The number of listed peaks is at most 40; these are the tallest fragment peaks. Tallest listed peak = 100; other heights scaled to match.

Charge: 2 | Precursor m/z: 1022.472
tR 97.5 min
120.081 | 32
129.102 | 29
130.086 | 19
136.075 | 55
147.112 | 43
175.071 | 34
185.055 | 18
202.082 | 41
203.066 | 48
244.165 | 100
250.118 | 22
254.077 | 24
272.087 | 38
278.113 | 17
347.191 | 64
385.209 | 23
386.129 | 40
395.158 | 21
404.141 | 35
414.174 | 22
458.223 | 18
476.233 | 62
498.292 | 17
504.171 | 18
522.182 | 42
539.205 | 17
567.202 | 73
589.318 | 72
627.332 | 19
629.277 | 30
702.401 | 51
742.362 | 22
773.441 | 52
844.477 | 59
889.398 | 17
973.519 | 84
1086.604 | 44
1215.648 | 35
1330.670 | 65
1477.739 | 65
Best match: DSSNYFDEIEAALLEAEK
Match confidence: 99%
Elemental formula: C89H134N20O35
Calculated monoisotopic mass: 2042.9320 Da
Bonds covered: 14 of 17
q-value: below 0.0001
Order not fixed by the main ion series: D1-S2, S3-N4, A16-E17
Peaks accounted for:
120.081 | 32 immonium F
129.102 | 29 y1-H2O+
130.086 | 19 y1-NH3+
136.075 | 55 immonium Y
147.112 | 43 y1+
175.071 | 34 a2+
185.055 | 18 b2-H2O+
202.082 | 41 internal-SN
203.066 | 48 b2+
244.165 | 100 ?
250.118 | 22 internal-NY-CO
254.077 | 24 ?
272.087 | 38 b3-H2O+
278.113 | 17 internal-NY
347.191 | 64 y3+
385.209 | 23 internal-IEAA
386.129 | 40 b4-H2O+
395.158 | 21 ?
404.141 | 35 b4+
414.174 | 22 ?
458.223 | 18 y4-H2O+
476.233 | 62 y4+
498.292 | 17 ?
504.171 | 18 ?
522.182 | 42 ?
539.205 | 17 a5+
567.202 | 73 b5+
589.318 | 72 y5+
627.332 | 19 ?
629.277 | 30 ?
702.401 | 51 y6+
742.362 | 22 ?
773.441 | 52 y7+
844.477 | 59 y8+
889.398 | 17 ?
973.519 | 84 y9+
1086.604 | 44 y10+
1215.648 | 35 y11+
1330.670 | 65 y12+
1477.739 | 65 y13+

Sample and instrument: Source organism: Drosophila melanogaster. Digestion: trypsin. Fragmentation by HCD; spectra measured on Q Exactive.